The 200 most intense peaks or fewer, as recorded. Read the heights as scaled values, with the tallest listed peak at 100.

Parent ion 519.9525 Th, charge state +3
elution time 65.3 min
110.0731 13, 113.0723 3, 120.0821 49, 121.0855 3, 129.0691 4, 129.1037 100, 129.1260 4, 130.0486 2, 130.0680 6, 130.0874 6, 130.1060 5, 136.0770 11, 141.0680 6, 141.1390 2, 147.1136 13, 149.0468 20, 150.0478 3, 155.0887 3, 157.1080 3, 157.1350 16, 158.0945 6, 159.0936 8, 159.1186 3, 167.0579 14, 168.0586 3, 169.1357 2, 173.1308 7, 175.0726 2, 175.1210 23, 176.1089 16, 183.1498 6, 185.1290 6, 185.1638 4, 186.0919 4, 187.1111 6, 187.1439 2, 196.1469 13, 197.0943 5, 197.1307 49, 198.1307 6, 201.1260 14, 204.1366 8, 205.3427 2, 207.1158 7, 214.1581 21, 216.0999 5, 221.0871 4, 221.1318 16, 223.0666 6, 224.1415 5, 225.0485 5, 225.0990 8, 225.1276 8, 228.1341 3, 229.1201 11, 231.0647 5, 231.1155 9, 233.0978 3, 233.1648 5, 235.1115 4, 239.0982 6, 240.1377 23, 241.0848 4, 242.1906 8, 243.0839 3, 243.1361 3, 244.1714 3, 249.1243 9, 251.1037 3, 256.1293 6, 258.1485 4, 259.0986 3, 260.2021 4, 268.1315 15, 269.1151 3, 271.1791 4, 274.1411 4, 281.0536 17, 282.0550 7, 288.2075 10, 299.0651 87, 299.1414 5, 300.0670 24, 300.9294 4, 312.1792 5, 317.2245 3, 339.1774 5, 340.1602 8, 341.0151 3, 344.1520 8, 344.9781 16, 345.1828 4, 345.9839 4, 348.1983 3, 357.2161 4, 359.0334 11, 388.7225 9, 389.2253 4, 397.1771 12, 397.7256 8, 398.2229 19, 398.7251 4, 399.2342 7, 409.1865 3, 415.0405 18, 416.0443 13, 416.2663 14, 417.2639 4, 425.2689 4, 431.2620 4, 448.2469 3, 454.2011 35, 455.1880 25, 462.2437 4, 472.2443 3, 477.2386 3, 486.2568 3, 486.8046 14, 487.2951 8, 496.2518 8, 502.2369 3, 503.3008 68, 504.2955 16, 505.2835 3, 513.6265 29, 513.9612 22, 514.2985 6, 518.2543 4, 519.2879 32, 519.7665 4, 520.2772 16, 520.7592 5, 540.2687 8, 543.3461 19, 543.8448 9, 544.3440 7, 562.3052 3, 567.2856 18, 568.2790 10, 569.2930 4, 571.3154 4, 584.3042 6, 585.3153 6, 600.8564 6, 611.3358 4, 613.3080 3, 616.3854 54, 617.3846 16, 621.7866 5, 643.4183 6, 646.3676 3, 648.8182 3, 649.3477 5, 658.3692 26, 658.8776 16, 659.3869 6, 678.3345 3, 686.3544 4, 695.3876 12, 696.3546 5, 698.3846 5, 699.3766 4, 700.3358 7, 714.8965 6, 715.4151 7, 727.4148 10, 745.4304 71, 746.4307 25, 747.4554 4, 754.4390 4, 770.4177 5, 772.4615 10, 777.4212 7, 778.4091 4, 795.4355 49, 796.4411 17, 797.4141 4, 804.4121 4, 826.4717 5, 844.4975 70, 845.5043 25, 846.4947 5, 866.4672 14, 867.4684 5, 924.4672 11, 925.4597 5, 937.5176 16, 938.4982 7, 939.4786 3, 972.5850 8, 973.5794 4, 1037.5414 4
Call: FTVSSVAAPSWLHR
Estimated confidence: high
Modified residues: none
Theoretical neutral mass: 1556.8100 Da
Mass error: +16.5 ppm
Taxon: Homo sapiens
Measured neutral mass: 1556.836 Da
Specificity: one end was not made by the enzyme
Ion assignments:
110.0731	immonium H
120.0821	immonium F
121.0855	immonium F M+1
158.0945	y1-NH3
159.0936	immonium W
175.1210	y1
221.1318	a2
231.1155	b2-H2O
249.1243	b2
312.1792	y2
348.1983	b3
398.2229	y6(2+)
398.7251	y6(2+) M+1
425.2689	y3
562.3052	y10(2+)
646.3676	y12-H2O(2+)
698.3846	y5
777.4212	y6-H2O
778.4091	y6-NH3
795.4355	y6
796.4411	y6 M+1
866.4672	y7
867.4684	y7 M+1
937.5176	y8

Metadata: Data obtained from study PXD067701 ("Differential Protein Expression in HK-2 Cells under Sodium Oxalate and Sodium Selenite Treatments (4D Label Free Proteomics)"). The sample is from Homo sapiens. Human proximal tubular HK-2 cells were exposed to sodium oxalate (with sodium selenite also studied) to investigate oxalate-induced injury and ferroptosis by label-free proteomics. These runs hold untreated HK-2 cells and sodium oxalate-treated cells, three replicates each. Conditions of this sample: strain: HK-2; material: cells. Proteins were cut into peptides with trypsin. Acquisition: HCD on Q Exactive.